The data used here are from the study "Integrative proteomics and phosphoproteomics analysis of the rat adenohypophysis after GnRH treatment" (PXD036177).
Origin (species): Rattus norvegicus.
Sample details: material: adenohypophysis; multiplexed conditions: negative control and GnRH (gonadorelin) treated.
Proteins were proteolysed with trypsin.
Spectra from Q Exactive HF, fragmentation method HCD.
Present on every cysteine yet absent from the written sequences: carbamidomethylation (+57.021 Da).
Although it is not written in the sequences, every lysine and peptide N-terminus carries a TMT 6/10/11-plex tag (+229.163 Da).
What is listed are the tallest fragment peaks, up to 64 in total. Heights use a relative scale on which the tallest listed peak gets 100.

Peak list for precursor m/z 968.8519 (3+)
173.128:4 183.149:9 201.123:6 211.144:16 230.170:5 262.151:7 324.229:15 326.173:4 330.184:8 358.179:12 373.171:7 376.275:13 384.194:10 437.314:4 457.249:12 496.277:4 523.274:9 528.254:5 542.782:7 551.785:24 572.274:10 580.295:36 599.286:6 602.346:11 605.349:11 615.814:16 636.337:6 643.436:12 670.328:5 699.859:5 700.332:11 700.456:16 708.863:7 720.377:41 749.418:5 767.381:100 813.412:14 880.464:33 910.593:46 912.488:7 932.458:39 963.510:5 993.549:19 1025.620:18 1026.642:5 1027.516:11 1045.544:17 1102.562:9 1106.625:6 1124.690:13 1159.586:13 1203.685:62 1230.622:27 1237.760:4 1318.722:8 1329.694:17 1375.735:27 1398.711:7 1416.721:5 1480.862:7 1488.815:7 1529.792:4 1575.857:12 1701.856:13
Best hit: LFDDPDLGGAVSLGDPLLLPAAHESR
Conf.: 0.99
Theoretical neutral mass: 2903.5232 Da
Error: +3.7 ppm
Share of listed intensity explained: 63%
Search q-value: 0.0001
Annotation: 262.15: y2, 528.25: y4, 599.29: y5, 670.33: y6, 767.38: y7, 384.19: y7++, 880.46: y8, 993.55: y9, 1106.63: y10, 1203.69: y11, 602.35: y11++, 1318.72: y12, 1375.74: y13, 1488.82: y14, 1575.86: y15, 605.35: b3, 720.38: b4, 932.46: b6, 1045.54: b7, 1102.56: b8, 1159.59: b9, 1230.62: b10, 1329.69: b11, 1416.72: b12, 1701.86: b15, 1398.71: b12-H2O, 173.13: int SL-CO, 183.15: int PL-CO, 201.12: int SL, 211.14: int PL, 324.23: int PLL, 326.17: int PDL, 373.17: int SLGD, 437.31: int PLLL, 230.17: whole tag